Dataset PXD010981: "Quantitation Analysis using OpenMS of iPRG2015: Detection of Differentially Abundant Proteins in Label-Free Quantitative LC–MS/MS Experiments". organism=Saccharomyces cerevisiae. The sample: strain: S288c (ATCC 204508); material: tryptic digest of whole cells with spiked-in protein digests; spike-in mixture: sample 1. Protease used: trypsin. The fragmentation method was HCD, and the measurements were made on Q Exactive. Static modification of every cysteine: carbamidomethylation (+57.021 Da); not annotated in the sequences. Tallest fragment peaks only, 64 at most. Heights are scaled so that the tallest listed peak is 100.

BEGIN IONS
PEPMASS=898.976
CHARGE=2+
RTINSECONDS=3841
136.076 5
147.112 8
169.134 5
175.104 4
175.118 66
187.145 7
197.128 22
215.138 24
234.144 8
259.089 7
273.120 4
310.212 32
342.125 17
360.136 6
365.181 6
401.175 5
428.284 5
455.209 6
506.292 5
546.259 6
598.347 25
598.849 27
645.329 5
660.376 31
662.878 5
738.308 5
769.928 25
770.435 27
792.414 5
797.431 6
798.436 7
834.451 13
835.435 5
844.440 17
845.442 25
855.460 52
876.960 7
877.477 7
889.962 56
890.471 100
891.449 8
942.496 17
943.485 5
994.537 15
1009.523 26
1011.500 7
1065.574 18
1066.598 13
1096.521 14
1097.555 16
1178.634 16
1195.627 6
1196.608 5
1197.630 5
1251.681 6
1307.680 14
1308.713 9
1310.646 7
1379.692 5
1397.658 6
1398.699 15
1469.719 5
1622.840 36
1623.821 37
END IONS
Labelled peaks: 169.134 -> int. PV-CO, 175.118 -> y1, 197.128 -> int. PV, 215.138 -> int. TI, 259.089 -> b2, 273.120 -> y2-NH3, 310.212 -> int. PVL, 342.125 -> b3-H2O, 360.136 -> b3, 401.175 -> y3-NH3, 455.209 -> b4-H2O, 506.292 -> y8++, 546.259 -> y4, 598.347 -> y10++, 598.849 -> y10++ isotope, 769.928 -> y13++, 770.435 -> y13++ isotope, 834.451 -> y14++, 855.460 -> y7, 889.962 -> parent-H2O++, 890.471 -> parent-NH3++, 942.496 -> b8, 994.537 -> y8-NH3, 1065.574 -> y9-NH3, 1178.634 -> y10-NH3, 1251.681 -> b11, 1307.680 -> y11-NH3, 1622.840 -> b14
Likeliest peptide: EETIELARPVLQQDR [almost certain]
PTMs: none
Calculated monoisotopic mass: 1795.9428 Da
Intensity explained: 65%
Bonds covered: 8 of 14